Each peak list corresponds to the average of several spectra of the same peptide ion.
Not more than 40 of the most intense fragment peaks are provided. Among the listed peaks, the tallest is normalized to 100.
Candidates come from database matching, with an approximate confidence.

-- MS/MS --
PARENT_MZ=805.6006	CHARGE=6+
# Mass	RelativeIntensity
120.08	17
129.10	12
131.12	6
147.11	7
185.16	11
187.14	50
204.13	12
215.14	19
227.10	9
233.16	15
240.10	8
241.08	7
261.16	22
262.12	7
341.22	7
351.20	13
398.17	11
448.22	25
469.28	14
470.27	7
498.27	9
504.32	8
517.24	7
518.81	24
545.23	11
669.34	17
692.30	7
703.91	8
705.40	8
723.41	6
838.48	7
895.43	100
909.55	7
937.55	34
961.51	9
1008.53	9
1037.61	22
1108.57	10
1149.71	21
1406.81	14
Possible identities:
#1 E(pyro)LHAPLQKN(deam)QVVGTIN(deam)FQLDGKTIEQRPLVVLQEIPEGNFFGK | 55%
#2 something else | 45%
Assigned peaks: 120.08: Imm-F, 129.10: y1-H2O, 147.11: y1, 204.13: y2, 341.22: VLQ internal, 351.20: y3, 398.17: PEGN internal, 448.22: y8++, 498.27: y4, 545.23: PEGNF internal, 669.34: y6, 692.30: PEGNFF internal, 895.43: y8

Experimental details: The sample material stems from Escherichia coli. Fragmentation type: HCD.